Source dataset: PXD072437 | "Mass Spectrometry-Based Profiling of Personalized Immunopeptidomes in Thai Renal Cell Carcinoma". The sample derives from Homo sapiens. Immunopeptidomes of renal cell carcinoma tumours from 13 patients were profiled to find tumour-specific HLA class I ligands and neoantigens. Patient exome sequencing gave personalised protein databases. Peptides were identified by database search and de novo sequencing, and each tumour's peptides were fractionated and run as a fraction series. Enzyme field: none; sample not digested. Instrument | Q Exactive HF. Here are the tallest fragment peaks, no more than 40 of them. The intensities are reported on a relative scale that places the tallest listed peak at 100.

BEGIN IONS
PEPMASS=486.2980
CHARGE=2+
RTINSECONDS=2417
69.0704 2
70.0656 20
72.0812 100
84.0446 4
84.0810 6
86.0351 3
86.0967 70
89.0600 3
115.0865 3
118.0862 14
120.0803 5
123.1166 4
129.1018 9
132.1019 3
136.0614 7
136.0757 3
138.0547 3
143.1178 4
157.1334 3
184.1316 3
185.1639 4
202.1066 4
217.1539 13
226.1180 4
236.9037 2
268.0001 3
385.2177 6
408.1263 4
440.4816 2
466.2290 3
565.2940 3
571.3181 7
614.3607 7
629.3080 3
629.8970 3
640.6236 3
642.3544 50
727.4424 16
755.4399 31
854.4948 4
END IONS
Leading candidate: RLDSVAIVV (0.98)
Molecular formula: C43H78N12O13
Theoretical neutral mass: 970.5811 Da
Error: +0.3 ppm
Cleavages seen: 5 of 8
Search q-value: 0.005
From protein: Ran-binding protein 17 (RANBP17, Q9H2T7)
Protein positions: 416-424
Assignments: y1 = 118.0862 | y2 = 217.1539 | b3 = 385.2177 | b5 = 571.3181 | b6 = 642.3544 | b7 = 755.4399 | a6 = 614.3607 | a7 = 727.4424 | imm(V) = 72.0812 | imm(L/I) = 86.0967